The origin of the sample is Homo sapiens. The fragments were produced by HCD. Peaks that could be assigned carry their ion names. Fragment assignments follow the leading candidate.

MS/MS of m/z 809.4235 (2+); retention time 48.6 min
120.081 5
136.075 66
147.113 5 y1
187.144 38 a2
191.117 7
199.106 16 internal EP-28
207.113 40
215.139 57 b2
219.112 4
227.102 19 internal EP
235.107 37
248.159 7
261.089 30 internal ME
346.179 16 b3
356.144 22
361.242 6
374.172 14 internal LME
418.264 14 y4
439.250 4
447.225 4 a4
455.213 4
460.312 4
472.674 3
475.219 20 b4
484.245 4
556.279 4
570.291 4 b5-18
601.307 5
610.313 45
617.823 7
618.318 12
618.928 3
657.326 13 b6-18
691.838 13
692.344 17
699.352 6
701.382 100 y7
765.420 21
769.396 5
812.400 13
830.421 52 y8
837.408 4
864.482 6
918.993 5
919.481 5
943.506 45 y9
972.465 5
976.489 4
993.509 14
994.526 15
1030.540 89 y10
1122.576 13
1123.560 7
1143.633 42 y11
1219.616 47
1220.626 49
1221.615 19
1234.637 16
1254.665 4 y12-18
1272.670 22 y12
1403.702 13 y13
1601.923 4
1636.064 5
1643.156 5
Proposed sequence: TLMELSLEPADSLAK
P(correct): 99%
Modified residues: none
Bond coverage: 9 of 14
From protein: Transmembrane protein 72 (TMEM72, A0PK05)
Location: 204-218
Organism: Homo sapiens
Neutral mass: 1616.832 Da
Stretches of unproven order: T1-L2, P9-D11, S12-A14